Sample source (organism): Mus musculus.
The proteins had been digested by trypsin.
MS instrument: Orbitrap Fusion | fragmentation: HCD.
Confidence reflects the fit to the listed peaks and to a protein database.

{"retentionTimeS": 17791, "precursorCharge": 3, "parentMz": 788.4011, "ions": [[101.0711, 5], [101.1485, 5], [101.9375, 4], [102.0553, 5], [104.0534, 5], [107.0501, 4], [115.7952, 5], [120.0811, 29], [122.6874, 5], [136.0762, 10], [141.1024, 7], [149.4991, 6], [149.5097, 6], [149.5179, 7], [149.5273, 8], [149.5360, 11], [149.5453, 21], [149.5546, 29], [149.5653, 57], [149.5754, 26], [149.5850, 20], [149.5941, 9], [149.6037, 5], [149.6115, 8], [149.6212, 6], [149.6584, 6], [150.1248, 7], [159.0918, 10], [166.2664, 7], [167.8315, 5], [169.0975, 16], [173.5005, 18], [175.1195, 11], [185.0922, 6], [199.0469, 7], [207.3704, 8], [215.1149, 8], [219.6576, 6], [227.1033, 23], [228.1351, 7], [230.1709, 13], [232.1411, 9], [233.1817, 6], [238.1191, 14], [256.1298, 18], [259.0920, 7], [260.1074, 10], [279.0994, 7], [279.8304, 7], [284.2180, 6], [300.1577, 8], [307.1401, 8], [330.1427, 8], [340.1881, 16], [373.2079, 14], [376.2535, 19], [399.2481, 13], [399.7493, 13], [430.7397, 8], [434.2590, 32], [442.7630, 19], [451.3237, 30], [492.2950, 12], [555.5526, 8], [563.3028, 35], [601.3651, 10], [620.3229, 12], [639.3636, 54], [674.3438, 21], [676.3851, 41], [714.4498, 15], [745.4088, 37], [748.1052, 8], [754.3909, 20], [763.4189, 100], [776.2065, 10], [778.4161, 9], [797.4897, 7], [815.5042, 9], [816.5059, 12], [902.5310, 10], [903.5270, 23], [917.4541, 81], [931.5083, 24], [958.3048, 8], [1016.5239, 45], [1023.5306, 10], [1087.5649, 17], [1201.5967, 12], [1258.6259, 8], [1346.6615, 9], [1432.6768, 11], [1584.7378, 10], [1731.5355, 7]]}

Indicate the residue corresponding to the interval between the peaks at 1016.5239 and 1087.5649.
The residue mass of alanine (A) is 71.0371, which matches the gap of 71.0410.

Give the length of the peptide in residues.
The peptide has 19 residues.

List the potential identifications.
(tmtpro)-EELSPASSGNAVYDFFIGR (prob. 99%)

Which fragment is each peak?
102.0553 → imm(E)
120.0811 → imm(F)
136.0762 → imm(Y)
141.1024 → PA-CO internal
169.0975 → PA internal
175.1195 → y1
185.0922 → SP internal
215.1149 → y2-NH3
232.1411 → y2
238.1191 → SPA-H2O internal
256.1298 → SPA internal
279.0994 → YD internal
330.1427 → SGNA internal
434.2590 → b1
492.2950 → y4
563.3028 → b2
639.3636 → y5
676.3851 → b3
745.4088 → b4-H2O
754.3909 → y6
763.4189 → b4
917.4541 → y7
931.5083 → b6
1016.5239 → y8
1087.5649 → y9
1201.5967 → y10
1258.6259 → y11

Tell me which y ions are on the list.
y1, y2, y4, y5, y6, y7, y8, y9, y10 and y11.

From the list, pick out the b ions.
b1, b2, b3, b4 and b6.

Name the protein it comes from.
Delta(14)-sterol reductase LBR (Lbr, Q3U9G9), residues 365 to 383.

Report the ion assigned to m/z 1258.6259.
Assignment for m/z 1258.6259: y11, i.e. the last 11 residues (GNAVYDFFIGR), charge 1+.